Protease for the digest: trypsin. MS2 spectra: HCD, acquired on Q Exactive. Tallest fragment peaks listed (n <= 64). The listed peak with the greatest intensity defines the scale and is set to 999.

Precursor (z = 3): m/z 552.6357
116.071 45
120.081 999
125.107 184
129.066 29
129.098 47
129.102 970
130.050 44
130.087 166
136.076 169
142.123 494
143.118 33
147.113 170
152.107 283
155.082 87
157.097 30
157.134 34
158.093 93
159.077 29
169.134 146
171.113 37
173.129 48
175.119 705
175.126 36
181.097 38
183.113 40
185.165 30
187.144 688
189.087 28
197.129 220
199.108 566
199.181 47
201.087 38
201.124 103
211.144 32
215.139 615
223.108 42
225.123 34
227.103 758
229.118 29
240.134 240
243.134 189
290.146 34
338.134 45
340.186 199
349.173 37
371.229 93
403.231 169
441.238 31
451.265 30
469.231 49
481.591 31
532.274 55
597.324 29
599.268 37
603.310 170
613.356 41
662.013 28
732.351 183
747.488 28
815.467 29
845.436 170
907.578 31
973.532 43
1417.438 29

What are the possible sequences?
LTPELEKLEAELDR
Confidence in the match: 0.99

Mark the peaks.
158.09	y1-NH3
175.12	y1
187.14	a2
197.13	b2-H2O
215.14	b2
290.15	y2
340.19	internal PEL
371.23	internal LEK
403.23	y3
441.24	b4
469.23	internal PELE
532.27	y4
597.32	internal PELEK
603.31	y5
732.35	y6
845.44	y7
973.53	y8

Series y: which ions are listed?
y1, y2, y3, y4, y5, y6, y7 and y8.

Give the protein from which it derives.
Nucleoside diphosphate kinase regulator (rnk, A0A191W824), residues 27 to 40.